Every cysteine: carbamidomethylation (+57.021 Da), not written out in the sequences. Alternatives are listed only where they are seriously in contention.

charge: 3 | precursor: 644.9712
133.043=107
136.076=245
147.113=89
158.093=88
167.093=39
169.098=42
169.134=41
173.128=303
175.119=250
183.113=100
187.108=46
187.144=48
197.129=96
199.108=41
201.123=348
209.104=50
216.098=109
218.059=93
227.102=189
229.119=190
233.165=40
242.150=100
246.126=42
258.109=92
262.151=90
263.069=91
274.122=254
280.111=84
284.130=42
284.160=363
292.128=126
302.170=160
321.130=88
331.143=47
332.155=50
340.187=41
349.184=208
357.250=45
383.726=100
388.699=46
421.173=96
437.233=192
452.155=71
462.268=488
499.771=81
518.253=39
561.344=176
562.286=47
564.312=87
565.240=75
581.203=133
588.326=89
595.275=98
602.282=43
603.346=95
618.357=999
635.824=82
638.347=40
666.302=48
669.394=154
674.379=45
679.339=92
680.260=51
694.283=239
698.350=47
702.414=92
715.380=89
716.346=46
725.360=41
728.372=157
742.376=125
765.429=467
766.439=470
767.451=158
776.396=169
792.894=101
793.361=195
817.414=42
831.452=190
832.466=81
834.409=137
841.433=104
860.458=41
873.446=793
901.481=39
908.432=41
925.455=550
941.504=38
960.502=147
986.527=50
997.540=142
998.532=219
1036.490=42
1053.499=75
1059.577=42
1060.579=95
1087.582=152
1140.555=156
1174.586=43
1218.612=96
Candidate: ICYQEVSQCFGVLSSR - 0.99
Formula: C82H129N23O27S2
Calculated monoisotopic mass: 1931.8870 Da
Precursor error: +2.5 ppm
Matched intensity: 37%
Cleavages seen: 13 of 15
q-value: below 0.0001
Source protein: DNA damage-binding protein 1 (DDB1, Q16531)
Residues: 724-739
Observed mass: 1931.892 Da
Annotated peaks: {"175.12": "y1", "262.15": "y2", "349.18": "y3", "462.27": "y4", "561.34": "y5", "618.36": "y6", "765.43": "y7", "925.46": "y8", "1053.50": "y9", "1140.56": "y10", "274.12": "b2", "565.24": "b4", "694.28": "b5", "793.36": "b6", "158.09": "y1-17", "332.16": "y3-17", "908.43": "y8-17", "1036.49": "y9-17", "518.25": "y9-18^2+", "246.13": "a2", "421.17": "internal-YQE", "581.20": "internal-CYQE", "133.04": "imm(C(cam))", "136.08": "imm(Y)"}

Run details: The analysed material came from Homo sapiens. Experimental condition: strain: HEK293T; material: cells; treatment: paclitaxel (mitotic arrest); time: mitosis; medium: DMEM with 10% fetal bovine serum; extract: anti-FLAG immunoprecipitation, in-gel digest. Digest: trypsin. Spectra were recorded on Q Exactive HF using HCD fragmentation.